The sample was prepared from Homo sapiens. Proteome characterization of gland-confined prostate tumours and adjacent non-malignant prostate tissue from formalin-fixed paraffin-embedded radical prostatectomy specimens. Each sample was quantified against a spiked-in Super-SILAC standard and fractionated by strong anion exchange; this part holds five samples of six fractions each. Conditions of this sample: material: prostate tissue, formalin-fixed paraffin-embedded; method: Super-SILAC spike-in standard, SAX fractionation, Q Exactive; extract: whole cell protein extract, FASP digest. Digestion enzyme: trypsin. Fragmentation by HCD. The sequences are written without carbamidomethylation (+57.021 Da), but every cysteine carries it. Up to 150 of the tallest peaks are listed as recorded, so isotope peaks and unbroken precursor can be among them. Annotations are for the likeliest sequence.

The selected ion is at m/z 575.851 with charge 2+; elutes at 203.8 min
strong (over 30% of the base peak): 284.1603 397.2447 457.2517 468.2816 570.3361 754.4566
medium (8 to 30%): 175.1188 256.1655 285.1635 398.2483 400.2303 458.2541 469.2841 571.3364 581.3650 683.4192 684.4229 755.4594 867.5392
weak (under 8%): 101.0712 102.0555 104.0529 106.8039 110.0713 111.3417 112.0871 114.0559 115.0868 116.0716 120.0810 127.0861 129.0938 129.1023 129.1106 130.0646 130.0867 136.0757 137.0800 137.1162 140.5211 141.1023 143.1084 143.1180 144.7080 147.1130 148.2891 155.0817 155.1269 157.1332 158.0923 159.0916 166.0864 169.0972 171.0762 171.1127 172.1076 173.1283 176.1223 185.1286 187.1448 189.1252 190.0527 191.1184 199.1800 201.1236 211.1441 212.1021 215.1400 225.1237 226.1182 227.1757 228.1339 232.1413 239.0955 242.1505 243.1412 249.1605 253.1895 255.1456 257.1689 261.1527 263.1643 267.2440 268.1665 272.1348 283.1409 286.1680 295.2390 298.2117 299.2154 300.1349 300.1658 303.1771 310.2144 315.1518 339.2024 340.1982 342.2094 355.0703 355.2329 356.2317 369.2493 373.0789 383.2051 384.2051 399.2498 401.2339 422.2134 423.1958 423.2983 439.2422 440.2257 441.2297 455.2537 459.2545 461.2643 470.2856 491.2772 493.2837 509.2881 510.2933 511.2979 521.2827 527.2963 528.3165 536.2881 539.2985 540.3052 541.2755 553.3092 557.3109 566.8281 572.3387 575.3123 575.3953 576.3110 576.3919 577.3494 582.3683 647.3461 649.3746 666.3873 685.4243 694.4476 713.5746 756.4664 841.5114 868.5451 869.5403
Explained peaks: y1 +R 175.1188, y2 +G 232.1413, y3 +A 303.1771, y4 +P 400.2303, y5 +G 457.2517, y6 +L 570.3361, y7 +L 683.4192, y7²⁺ 342.2094, y8 +A 754.4566, y9 +L 867.5392, b1 +[+42.0106]-A 114.0559, b2 +G 171.0762, b3 +L 284.1603, b4 +L 397.2447, b5 +A 468.2816, b6 +L 581.3650, b7 +L 694.4476, y1-NH3 158.0923, y4-NH3 383.2051, y5-NH3 440.2257, y6-NH3 553.3092, y7-NH3 666.3873, a3 256.1655, a4 369.2493, int(GP-CO) 127.0861, int(PA-CO) 141.1023, int(GL-CO) 143.1180, int(GP) 155.0817, int(LA-CO) 157.1332, int(PA) 169.0972, int(GL) 171.1127, int(LA) 185.1286, int(LL-CO) 199.1800, int(GPA) 226.1182, int(LL) 227.1757, int(LGP) 268.1665, int(GPAG) 283.1409, int(LLA) 298.2117, int(LGPA) 339.2024, int(GLLA) 355.2329, imm(R-NH3) 112.0871, y1 isotope 176.1223, a3 isotope 257.1689, b3 isotope 285.1635, b3 2nd isotope 286.1680, int(LLA) isotope 299.2154, y4-NH3 isotope 384.2051, b4 isotope 398.2483, b4 2nd isotope 399.2498, y4 isotope 401.2339, y5-NH3 isotope 441.2297, y5 isotope 458.2541, y5 2nd isotope 459.2545, b5 isotope 469.2841, b5 2nd isotope 470.2856, y6 isotope 571.3364, y6 2nd isotope 572.3387, b6 isotope 582.3683, y7 isotope 684.4229, y7 2nd isotope 685.4243, y8 isotope 755.4594, y8 2nd isotope 756.4664, y9 isotope 868.5451
Match: [+42.0106]-AGLLALLGPAGR (almost certain, 99%)
Calculated monoisotopic mass: 1149.6870 Da
Matched intensity: 88%
Stretches of unproven order: none